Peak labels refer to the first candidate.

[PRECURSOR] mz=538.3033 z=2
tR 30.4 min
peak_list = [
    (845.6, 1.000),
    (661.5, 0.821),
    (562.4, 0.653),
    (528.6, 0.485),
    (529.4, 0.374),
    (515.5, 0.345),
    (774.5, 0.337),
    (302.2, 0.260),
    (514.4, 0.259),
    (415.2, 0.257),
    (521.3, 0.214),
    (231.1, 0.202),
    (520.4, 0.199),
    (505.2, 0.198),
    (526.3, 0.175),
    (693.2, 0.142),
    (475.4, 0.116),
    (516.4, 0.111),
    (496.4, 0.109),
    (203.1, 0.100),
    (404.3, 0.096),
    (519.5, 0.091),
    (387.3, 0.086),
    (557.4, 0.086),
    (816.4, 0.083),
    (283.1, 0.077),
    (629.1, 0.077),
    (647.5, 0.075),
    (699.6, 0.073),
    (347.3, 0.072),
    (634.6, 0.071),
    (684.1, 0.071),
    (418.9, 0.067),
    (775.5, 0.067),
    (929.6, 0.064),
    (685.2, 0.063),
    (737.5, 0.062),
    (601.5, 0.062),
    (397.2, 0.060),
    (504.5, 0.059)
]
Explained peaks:
- a(2), 203.1
- b(2), 231.1
- b(3), 302.2
- y(3), 347.3
- a(4) or y(4)-NH3, 387.3
- b(4)-H2O, 397.2
- y(4), 404.3
- b(4), 415.2
- y(5), 475.4
- b(5)-H2O, 496.4
- b(5), 514.4
- y(6), 562.4
- b(6), 601.5
- y(7), 661.5
- y(8), 774.5
- y(8) isotope, 775.5
- b(9), 816.4
- y(9), 845.6
- b(10), 929.6
Likeliest peptide: TEALVSAGSLK
Probability: 99%
Mods: none
Explained intensity: 60%
Backbone bonds with an ion: 9 of 10
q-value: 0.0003
Precursor neutral mass: 1074.592 Da
Residues the ladder does not order: T1-E2

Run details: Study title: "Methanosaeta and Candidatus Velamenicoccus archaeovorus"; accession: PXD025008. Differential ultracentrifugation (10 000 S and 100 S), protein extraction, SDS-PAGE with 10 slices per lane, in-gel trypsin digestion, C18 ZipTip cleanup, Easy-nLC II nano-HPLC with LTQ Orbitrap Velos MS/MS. Conditions of this sample: run type: fraction series; organism: Methanosaeta and Candidatus Velamenicoccus archaeovorus (enrichment culture); material: cells; medium: methanogenic medium with limonene as carbon source; fraction: gel slice 10. Digested with trypsin. Instrument: LTQ Orbitrap Velos; fragmentation: CID. Expect fragment mass errors of up to 0.5 m/z.